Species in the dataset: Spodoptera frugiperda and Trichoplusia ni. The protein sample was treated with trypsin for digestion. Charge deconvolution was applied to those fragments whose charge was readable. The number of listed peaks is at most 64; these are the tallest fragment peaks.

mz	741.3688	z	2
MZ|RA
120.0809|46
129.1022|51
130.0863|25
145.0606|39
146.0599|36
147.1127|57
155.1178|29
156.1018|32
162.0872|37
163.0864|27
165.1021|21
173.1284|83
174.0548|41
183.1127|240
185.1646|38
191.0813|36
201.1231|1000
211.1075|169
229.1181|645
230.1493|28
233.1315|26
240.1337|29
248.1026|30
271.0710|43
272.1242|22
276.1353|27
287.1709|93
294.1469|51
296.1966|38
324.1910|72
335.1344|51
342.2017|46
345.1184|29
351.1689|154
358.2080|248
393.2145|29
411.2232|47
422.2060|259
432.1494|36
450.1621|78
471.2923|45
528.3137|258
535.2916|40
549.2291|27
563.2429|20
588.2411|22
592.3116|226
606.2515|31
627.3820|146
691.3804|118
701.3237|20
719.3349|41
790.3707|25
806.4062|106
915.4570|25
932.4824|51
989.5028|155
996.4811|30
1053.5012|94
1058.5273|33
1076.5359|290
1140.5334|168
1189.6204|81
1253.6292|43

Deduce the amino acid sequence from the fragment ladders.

The precursor sits at m/z 741.3688 with charge 2+, so the neutral mass is 1480.723 Da.

From the C-terminus, the y series, with water plus one proton (19.018) as its origin:
y1 147.1127: +128.0949 = K
y2 294.1469: +147.0342 = M(+15.99)
y3 351.1689: +57.0220 = G
y4 422.2060: +71.0371 = A
y5 535.2916: +113.0856 = L/I
y6 592.3116: +57.0200 = G
y7 691.3804: +99.0688 = V
y8 806.4062: +115.0258 = D
y9 996.4811: +190.0749 = W(+3.99)
y10 1053.5012: +57.0201 = G
y11 1140.5334: +87.0322 = S
MH+ minus the last y ion: 341.20 = an open gap

b series read N-terminus first; origin at a proton (1.007):
b2 229.1181: +228.1108 = perhaps D + L/I, or E + V, or M + P (order unknown)
b3 342.2017: +113.0836 = L/I

These steps get as far as (228.1108 Da)LSGW[Trp->Kynurenin]DVGLAGM[Oxidation]K, leaving the gaps open. Each L may be isoleucine.

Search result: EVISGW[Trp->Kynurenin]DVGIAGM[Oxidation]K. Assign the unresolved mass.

EV accounts for the 228.1108 gap (calc. 228.111).
Peptide mass: 1480.723 Da (calculated).

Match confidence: 90%
Ions assigned:
- 129.1022: y1-18
- 130.0863: y1-17
- 145.0606: internal SG
- 147.1127: y1
- 201.1231: a2
- 211.1075: b2-18
- 229.1181: b2
- 230.1493: y2-64
- 248.1026: internal GW[Trp->Kynurenin]
- 272.1242: internal DVG
- 276.1353: y2-18
- 287.1709: y3-64
- 294.1469: y2
- 324.1910: b3-18
- 335.1344: internal SGW[Trp->Kynurenin]
- 342.2017: b3
- 351.1689: y3
- 358.2080: y4-64
- 411.2232: b4-18
- 422.2060: y4
- 450.1621: internal SGW[Trp->Kynurenin]D
- 471.2923: y5-64
- 528.3137: y6-64
- 535.2916: y5
- 592.3116: y6
- 627.3820: y7-64
- 691.3804: y7
- 806.4062: y8
- 932.4824: y9-64
- 989.5028: y10-64
- 996.4811: y9
- 1053.5012: y10
- 1076.5359: y11-64
- 1140.5334: y11
- 1189.6204: y12-64